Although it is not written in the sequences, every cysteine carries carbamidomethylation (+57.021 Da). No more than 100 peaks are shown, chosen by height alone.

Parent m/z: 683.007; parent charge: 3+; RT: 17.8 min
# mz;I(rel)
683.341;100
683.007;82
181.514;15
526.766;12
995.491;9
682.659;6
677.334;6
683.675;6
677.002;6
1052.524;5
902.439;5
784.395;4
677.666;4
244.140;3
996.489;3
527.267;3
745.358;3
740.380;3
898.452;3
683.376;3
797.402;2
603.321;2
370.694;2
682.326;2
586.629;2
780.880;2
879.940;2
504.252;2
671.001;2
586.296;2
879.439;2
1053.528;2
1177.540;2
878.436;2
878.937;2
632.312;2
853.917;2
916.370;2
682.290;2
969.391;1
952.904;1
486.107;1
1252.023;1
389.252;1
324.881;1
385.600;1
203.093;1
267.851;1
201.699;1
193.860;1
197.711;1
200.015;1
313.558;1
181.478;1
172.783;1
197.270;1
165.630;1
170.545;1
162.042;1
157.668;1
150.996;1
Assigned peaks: 244.140 b2; 370.694 y7²⁺; 504.252 y5; 526.766 y11²⁺; 527.267 y11²⁺+i; 586.296 y6-NH3; 603.321 y6; 632.312 y13²⁺; 677.002 precursor-H2O³⁺; 677.334 precursor-H2O³⁺+i; 677.666 precursor-H2O³⁺+2i; 683.007 precursor³⁺; 683.341 precursor³⁺+i; 683.675 precursor³⁺+2i; 740.380 y7; 784.395 b8; 797.402 y8; 853.917 y18²⁺; 898.452 y9; 902.439 y19²⁺; 995.491 b10; 996.489 b10+i; 1052.524 y11; 1053.528 y11+i
Proposed peptide: SRPPTASSPNPGTGHVNAGSR
Estimated probability: 90%
PTMs: none; Monoisotopic mass: 2045.9991 Da; Share of listed intensity explained: 78%; Backbone bonds with an ion: 9 of 20; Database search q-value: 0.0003; From protein: Uncharacterized protein (CHLRE_02g091900v5, A0A2K3E1D8); Position in protein: 651-671; Residues whose order the peaks leave open: S1-R2, P4-S8, P9-N10, P11-G12, N17-R21

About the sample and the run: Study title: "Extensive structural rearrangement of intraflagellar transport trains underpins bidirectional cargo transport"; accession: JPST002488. Sample from Chlamydomonas reinhardtii. Peptides were generated by digestion with trypsin. The mass spectrometer was Orbitrap Eclipse.